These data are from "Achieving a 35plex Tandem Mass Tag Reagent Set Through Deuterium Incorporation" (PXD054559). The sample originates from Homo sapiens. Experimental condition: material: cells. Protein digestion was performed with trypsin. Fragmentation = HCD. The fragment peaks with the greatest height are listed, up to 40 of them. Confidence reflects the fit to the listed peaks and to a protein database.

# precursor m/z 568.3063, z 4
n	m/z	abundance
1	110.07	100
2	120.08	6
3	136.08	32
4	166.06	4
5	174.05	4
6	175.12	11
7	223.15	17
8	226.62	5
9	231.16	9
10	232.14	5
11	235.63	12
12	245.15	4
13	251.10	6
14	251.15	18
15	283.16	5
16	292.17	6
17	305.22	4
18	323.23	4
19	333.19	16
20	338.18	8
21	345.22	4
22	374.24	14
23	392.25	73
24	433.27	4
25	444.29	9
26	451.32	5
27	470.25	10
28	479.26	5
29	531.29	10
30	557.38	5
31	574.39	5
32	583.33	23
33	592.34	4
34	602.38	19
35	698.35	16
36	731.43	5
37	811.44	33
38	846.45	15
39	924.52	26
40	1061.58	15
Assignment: [TMTpro]-SPLEDYSLHIIDLHTGR
ID confidence: almost certain, 99%
Precursor mass error: -2.9 ppm
Share of listed intensity explained: 87%
Bonds covered: 13 of 16
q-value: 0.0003
Source protein: DET1 homolog (DET1, Q7L5Y6)
Location: 186-202
Precursor neutral mass: 2269.196 Da
Peak labels: 175.12 is y1 +R; 232.14 is y2 +G; 333.19 is y3 +T; 470.25 is y4 +H; 235.63 is y4(2+); 583.33 is y5 +L; 292.17 is y5(2+); 698.35 is y6 +D; 811.44 is y7 +I; 924.52 is y8 +I; 1061.58 is y9 +H; 531.29 is y9(2+); 392.25 is b1 +[TMTpro]-S; 602.38 is b3 +PL; 731.43 is b4 +E; 846.45 is b5 +D; 226.62 is y4-18(2+); 283.16 is y5-18(2+); 574.39 is a3; 223.15 is int. LH-28; 251.10 is int. YS; 251.15 is int. LH; 338.18 is int. SLH; 479.26 is int. HIID; 110.07 is immonium H; 136.08 is immonium Y; 305.22 is cleaved tag